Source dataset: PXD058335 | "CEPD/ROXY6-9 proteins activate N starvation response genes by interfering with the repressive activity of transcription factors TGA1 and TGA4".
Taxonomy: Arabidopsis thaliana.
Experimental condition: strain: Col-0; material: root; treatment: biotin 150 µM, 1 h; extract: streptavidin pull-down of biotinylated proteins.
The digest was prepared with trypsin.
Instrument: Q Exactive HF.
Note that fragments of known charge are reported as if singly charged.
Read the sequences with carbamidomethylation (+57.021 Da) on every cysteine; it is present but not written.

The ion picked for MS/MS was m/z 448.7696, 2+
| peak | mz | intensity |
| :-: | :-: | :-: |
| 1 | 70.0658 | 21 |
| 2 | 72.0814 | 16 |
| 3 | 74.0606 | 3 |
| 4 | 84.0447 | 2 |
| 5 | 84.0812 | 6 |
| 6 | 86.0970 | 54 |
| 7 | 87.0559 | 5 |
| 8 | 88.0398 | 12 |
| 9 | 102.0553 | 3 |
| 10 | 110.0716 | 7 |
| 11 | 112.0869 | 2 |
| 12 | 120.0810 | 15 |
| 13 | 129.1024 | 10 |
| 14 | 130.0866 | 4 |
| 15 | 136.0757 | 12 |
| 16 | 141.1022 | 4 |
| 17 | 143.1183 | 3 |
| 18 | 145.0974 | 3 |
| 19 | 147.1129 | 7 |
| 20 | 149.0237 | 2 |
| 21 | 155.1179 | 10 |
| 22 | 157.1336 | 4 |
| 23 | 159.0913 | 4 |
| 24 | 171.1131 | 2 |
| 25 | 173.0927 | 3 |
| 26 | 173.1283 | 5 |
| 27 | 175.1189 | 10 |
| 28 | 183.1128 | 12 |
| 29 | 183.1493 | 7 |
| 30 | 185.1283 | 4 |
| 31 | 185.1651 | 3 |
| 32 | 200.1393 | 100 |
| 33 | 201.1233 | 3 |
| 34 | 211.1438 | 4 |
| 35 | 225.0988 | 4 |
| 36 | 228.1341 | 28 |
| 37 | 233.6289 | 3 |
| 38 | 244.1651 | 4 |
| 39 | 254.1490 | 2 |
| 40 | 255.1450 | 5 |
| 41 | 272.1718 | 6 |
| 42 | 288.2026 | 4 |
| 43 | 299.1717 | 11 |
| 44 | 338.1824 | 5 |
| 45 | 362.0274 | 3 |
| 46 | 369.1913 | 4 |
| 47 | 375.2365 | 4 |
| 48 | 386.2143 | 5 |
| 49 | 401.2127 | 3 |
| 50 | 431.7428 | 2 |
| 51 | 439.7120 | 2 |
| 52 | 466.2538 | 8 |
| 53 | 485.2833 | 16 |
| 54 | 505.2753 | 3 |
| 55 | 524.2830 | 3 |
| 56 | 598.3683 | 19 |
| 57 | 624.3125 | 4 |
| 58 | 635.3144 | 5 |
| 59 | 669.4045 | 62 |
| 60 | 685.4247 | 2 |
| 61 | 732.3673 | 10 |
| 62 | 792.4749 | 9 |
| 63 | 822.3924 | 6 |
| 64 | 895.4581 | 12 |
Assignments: imm(P) at 70.0658, imm(V) at 72.0814, imm(L/I) at 86.0970, a1 at 87.0559, imm(R-NH3) at 112.0869, int(LA-CO) at 157.1336, y1 at 175.1189, int(LA) at 185.1283, a2 at 200.1393, b2 at 228.1341, y2-NH3 at 255.1450, y2 at 272.1718, b3 at 299.1717, y3-NH3 at 369.1913, y3 at 386.2143, y4 at 485.2833, y5 at 598.3683, y6 at 669.4045
Assignment: NLALVNPR
Posterior probability: 0.75
Also possible: NIALVNPR - 0.25
Leucine and isoleucine cannot be told apart here.